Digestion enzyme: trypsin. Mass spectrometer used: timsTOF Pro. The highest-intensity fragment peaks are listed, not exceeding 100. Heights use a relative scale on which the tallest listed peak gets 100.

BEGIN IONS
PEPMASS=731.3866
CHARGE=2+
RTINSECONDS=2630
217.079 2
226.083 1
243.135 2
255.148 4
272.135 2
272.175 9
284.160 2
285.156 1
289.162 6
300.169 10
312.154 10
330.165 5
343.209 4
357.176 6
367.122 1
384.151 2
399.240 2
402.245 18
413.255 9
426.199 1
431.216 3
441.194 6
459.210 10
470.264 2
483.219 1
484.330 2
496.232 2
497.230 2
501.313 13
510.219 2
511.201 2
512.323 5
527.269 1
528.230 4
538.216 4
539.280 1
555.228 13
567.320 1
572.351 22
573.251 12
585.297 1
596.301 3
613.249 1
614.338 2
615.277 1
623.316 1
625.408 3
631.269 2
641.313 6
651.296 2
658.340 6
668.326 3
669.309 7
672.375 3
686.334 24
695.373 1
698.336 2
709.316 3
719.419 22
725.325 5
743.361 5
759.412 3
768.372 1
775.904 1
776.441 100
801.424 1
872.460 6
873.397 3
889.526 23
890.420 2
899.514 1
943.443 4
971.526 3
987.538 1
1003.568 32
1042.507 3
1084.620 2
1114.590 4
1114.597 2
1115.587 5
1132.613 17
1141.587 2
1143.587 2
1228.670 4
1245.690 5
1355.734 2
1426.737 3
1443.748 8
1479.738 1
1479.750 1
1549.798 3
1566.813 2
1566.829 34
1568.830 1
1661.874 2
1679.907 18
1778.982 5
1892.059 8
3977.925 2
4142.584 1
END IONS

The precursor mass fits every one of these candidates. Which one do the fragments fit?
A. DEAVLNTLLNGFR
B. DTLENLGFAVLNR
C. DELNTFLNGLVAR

DTLENLGFAVLNR, labeled B. Series b and y, matched ions: 2 for A, 17 for B and 2 for C.

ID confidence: secure, 99%
Interpreted peaks: y2 289.162, y3 402.245, y4 501.313, y5 572.351, y6 719.419, y7 776.441, y8 889.526, y9 1003.568, y10 1132.613, y11 1245.690, b2 217.079, b3 330.165, b4 459.210, b5 573.251, b6 686.334, b7 743.361, b8 890.420, y2-NH3 272.135, y7-NH3 759.412, y10-H2O 1114.597, y10-NH3 1115.587, y11-NH3 1228.670, y11-H2O++ 614.338, b3-H2O 312.154, b4-H2O 441.194, b6-H2O 668.326, b6-NH3 669.309, b8-NH3 873.397, b9-H2O 943.443, a4 431.216, a6 658.340, int. LE 243.135, int. NLG 285.156, int. LEN 357.176, int. LENL 470.264
Likely co-fragmented peptide: WLLVLPNGDVLVAESNKPAR, 3+, precursor 731.08. Ions: b2 300.169, y3 343.209, b3 413.255, b4 512.323, b5 625.408, y6 672.375, y7 801.424, y8 872.460, y9 971.526, y13 1355.734, y15 1566.829, y16 1679.907, y17 1778.982, y18 1892.059